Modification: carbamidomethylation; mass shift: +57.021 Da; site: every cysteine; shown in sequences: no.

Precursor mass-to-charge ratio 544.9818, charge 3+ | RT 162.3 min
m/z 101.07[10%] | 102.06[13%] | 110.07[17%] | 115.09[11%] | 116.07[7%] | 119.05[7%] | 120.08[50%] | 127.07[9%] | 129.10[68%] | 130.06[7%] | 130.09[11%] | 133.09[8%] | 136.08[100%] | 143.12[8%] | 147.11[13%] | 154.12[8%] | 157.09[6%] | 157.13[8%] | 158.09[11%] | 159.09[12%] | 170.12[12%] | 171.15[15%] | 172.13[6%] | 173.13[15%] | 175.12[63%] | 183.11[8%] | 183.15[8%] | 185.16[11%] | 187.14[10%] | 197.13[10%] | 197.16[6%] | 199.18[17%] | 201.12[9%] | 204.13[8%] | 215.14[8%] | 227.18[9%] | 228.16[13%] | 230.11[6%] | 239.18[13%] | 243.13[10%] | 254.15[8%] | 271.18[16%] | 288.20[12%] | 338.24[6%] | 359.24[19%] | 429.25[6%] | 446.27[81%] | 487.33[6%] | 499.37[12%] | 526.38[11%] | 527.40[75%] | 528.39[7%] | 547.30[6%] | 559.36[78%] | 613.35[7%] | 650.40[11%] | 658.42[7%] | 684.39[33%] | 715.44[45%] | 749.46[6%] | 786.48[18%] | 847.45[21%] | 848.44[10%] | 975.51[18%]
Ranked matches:
1. KLELEAYAGVISALR | high
PTMs: none | Elemental formula: C74H125N19O22 | Precursor mass error: -0.7 ppm | From protein: BRCA2-interacting transcriptional repressor EMSY (EMSY, Q7Z589) | Organism: Homo sapiens | Order not fixed by the main ion series: K1-E5
Fragment assignments:
136.08 → Y immonium
446.27 → y4
559.36 → y5
175.12 → y1
715.44 → y7
684.39 → b6
847.45 → b7
359.24 → y3
975.51 → b9
786.48 → y8
271.18 → y2-NH3
173.13 → IS-CO internal
102.06 → E immonium
288.20 → y2
158.09 → y1-NH3
243.13 → LE internal
201.12 → IS internal
183.11 → IS-H2O internal
215.14 → LE-CO internal
658.42 → y6
613.35 → b5
429.25 → y4-NH3

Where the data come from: Sample species: Homo sapiens. The protein sample was treated with trypsin for digestion. Fragmentation | HCD.